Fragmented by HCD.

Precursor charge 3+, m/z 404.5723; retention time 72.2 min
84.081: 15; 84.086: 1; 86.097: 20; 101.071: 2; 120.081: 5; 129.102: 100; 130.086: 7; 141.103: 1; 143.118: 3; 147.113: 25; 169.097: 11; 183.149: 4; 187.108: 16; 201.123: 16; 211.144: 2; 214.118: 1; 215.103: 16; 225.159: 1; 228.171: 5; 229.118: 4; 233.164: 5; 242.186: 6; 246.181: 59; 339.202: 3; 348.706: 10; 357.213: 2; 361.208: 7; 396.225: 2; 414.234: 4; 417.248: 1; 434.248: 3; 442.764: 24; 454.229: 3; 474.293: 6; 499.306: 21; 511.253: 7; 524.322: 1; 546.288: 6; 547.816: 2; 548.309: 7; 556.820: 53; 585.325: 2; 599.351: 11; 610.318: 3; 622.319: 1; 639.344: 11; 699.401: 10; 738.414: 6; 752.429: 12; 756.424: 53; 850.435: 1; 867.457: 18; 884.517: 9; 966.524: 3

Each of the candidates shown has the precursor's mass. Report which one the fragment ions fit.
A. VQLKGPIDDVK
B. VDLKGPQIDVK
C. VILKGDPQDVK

Option B. Series b and y, matched ions: 5 for A, 13 for B and 5 for C.

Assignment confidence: confident
Assigned peaks: 147.113: y1, 246.181: y2, 361.208: y3, 474.293: y4, 699.401: y6, 756.424: y7, 884.517: y8, 442.764: y8²⁺, 499.306: y9²⁺, 556.820: y10²⁺, 215.103: b2, 738.414: b7, 966.524: b9, 129.102: y1-H2O, 130.086: y1-NH3, 228.171: y2-H2O, 585.325: y5-NH3, 434.248: y8-NH3²⁺, 547.816: y10-H2O²⁺, 548.309: y10-NH3²⁺, 417.248: b8-H2O²⁺, 187.108: a2, 201.123: internal-DL-CO, 229.118: internal-DL, 242.186: internal-LK, 339.202: internal-PQI, 357.213: internal-DLK, 396.225: internal-GPQI, 414.234: internal-DLKG, 454.229: internal-PQID, 84.081: Imm-K-NH3, 86.097: Imm-L/I, 101.071: Imm-Q